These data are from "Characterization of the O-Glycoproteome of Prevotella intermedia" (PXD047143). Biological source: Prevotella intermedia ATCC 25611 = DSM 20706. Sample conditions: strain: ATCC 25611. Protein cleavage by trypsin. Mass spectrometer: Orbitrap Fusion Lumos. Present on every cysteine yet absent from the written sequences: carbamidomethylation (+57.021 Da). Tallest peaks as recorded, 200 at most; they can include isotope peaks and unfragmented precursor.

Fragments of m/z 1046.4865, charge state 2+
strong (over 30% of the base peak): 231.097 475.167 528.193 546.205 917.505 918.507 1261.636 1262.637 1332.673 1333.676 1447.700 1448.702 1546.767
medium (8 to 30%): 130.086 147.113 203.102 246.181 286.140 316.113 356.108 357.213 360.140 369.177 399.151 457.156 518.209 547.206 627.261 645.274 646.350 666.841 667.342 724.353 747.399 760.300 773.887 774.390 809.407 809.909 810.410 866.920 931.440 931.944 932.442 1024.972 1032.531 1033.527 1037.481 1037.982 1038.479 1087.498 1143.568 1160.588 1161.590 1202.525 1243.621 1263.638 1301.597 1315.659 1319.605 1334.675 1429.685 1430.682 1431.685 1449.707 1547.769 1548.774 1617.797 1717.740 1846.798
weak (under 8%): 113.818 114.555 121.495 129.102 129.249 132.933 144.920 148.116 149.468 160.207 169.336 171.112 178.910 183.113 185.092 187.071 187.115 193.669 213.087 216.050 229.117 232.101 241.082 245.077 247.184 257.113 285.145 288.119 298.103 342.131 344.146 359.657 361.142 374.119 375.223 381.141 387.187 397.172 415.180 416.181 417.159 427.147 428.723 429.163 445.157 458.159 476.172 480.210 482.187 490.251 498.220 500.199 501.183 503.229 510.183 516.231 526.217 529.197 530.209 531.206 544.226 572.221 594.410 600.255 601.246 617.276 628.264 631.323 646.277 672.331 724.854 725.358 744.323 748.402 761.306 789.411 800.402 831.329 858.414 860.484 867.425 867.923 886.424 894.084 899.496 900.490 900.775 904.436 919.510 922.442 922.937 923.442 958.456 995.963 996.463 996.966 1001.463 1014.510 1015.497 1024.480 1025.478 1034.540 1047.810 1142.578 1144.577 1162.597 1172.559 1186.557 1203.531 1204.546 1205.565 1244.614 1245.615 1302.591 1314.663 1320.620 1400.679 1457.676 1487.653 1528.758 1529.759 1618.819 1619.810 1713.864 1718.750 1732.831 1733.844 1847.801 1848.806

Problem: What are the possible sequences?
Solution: TEEDAVDATQDGLTRDEVK (prob. 99%)

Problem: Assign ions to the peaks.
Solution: 917.505 (y8), 1447.700 (y13), 1448.702 (y13 isotope), 1332.673 (y12), 231.097 (b2), 546.205 (b5), 1261.636 (y11), 918.507 (y8 isotope), 1333.676 (y12 isotope), 528.193 (b5-H2O), 475.167 (b4), 1546.767 (y14), 1262.637 (y11 isotope), 1160.588 (y10), 203.102 (a2), 1032.531 (y9), 1547.769 (y14 isotope), 1449.707 (y13 2nd isotope), 1430.682 (y13-NH3), 809.909 (y15²⁺ isotope), 360.140 (b3), 246.181 (y2), 147.113 (y1), 809.407 (y15²⁺), 1429.685 (y13-H2O), 316.113 (int EDA), 645.274 (b6), 518.209 (a5), 1037.982 (p-H2O²⁺ isotope), 931.440 (y17²⁺), 1037.481 (p-H2O²⁺), 747.399 (y6), 1161.590 (y10 isotope), 760.300 (b7), 1334.675 (y12 2nd isotope), 1033.527 (y9 isotope), 286.140 (int DAV), 774.390 (y14²⁺ isotope), 457.156 (b4-H2O), 1038.479 (p-H2O²⁺ 2nd isotope), 931.944 (y17²⁺ isotope), 724.353 (y13²⁺), 773.887 (y14²⁺), 1717.740 (b16), 667.342 (y12²⁺ isotope), 810.410 (y15²⁺ 2nd isotope), 357.213 (y3-H2O), 1431.685 (y13-NH3 isotope), 1263.638 (y11 2nd isotope), 1243.621 (y11-H2O), 1143.568 (y10-NH3), 666.841 (y12²⁺), 1617.797 (y15), 1846.798 (b17), 547.206 (b5 isotope), 646.350 (y5), 866.920 (y16²⁺), 627.261 (b6-H2O), 1315.659 (y12-NH3), 130.086 (y1-NH3), 932.442 (y17²⁺ 2nd isotope), 1548.774 (y14 2nd isotope), 356.108 (int EED-H2O), 342.131 (b3-H2O), 129.102 (y1-H2O), 724.854 (y13²⁺ isotope), 1847.801 (b17 isotope), 245.077 (int ED), 529.197 (b5-H2O isotope), 375.223 (y3), 1718.750 (b16 isotope), 213.087 (b2-H2O), 919.510 (y8 2nd isotope), 1314.663 (y12-H2O), 899.496 (y8-H2O), 923.442 (y17-H2O²⁺ 2nd isotope), 1142.578 (y10-H2O), 617.276 (a6), 867.923 (y16²⁺ 2nd isotope), 860.484 (y7), 996.463 (y18²⁺ isotope), 476.172 (b4 isotope), 187.071 (int DA), 831.329 (b8), 387.187 (int VDAT), 490.251 (y4), 1244.614 (y11-H2O isotope), 1162.597 (y10 2nd isotope), 922.937 (y17-H2O²⁺ isotope), 867.425 (y16²⁺ isotope), 1732.831 (y16), 1529.759 (y14-H2O isotope), 1848.806 (b17 2nd isotope), 288.119 (int DAT), 646.277 (b6 isotope), 415.180 (int EDAV), 922.442 (y17-H2O²⁺), 1733.844 (y16 isotope), 1015.497 (y9-NH3), 298.103 (int EDA-H2O), 445.157 (int EEDA), 1245.615 (y11-H2O 2nd isotope), 374.119 (int EED), 725.358 (y13²⁺ 2nd isotope), 800.402 (y15-H2O²⁺), 628.264 (b6-H2O isotope), 995.963 (y18²⁺), 232.101 (b2 isotope), 361.142 (b3 isotope), 1528.758 (y14-H2O), 761.306 (b7 isotope), 996.966 (y18²⁺ 2nd isotope), 1144.577 (y10-NH3 isotope), 631.323 (y11²⁺), 748.402 (y6 isotope), 458.159 (b4-H2O isotope), 344.146 (int DEV), 858.414 (y16-NH3²⁺), 171.112 (int AV), 229.117 (int EV), 247.184 (y2 isotope), 416.181 (int EDAV isotope), 148.116 (y1 isotope)

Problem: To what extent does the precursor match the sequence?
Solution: The m/z calculates to 1046.4875, so the error is -0.9 ppm.